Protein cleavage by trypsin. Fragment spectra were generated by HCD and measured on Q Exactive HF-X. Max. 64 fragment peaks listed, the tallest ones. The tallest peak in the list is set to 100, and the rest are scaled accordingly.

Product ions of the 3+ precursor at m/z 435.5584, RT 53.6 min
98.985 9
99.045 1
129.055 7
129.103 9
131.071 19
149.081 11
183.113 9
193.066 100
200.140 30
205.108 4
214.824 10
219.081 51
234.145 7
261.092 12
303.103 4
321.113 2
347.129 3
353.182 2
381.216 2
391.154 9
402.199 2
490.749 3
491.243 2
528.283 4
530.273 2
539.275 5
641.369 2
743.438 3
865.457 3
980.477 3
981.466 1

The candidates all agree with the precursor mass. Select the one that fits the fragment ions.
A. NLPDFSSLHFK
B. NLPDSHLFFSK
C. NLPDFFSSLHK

B, that is, NLPDSHLFFSK. b and y ions matched in the spectrum: 4 for A, 8 for B and 4 for C.

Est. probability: 99%
Peak labels:
129.10 → y1-18
200.14 → a2
234.15 → y2
381.22 → y3
490.75 → y8(2+)
528.28 → y4
530.27 → y9-18(2+)
539.28 → y9(2+)
641.37 → y5
865.46 → y7
980.48 → y8